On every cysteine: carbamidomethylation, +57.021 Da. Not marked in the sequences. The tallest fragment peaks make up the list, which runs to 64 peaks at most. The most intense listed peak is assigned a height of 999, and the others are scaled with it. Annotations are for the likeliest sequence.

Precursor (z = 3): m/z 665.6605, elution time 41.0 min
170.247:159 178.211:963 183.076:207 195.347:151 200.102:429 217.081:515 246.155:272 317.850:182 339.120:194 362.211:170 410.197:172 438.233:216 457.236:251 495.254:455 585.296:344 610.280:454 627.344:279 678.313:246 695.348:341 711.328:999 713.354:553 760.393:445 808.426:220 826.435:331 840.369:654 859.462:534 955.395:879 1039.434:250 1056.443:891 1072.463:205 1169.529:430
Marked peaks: {"y4": 438.233, "y5 +G": 495.254, "y6 +N[+0.9840]": 610.280, "y7 +T": 711.328, "y8 +E": 840.369, "y9 +D": 955.395, "y10 +T": 1056.443, "y11 +L": 1169.529, "b2 +AQ": 200.102, "b5 +TGV": 457.236, "b6 +Q": 585.296, "b7 +Q": 713.354, "b8 +I": 826.435, "b2-NH3": 183.076, "b7-H2O": 695.348, "b8-H2O": 808.426, "int TD": 217.081}
Likeliest peptide: AQTGVQQILTDETN[+0.9840]GYGAK
Confidence in the match: near certain
Formula: C84H135N23O33
Calculated mass: 1993.9593 Da
Precursor error: +0.2 ppm
Explained intensity: 66%
Bond coverage: 12 of 18
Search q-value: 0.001
Measured neutral mass: 1993.960 Da

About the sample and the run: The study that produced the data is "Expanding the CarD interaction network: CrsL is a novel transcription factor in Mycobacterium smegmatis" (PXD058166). The material is from Mycolicibacterium smegmatis. Recorded for this sample: material: cells; genotype: CarD-FLAG; treatment: anhydrotetracycline induction; dose: 1 ng/mL anhydrotetracycline; time: stationary phase (24 h); medium: Middlebrook 7H9 with 0.2% glycerol and 0.05% Tween 80; extract: anti-FLAG immunoprecipitation eluate. Protease used: trypsin. Spectra from Orbitrap Fusion Lumos, fragmentation method HCD.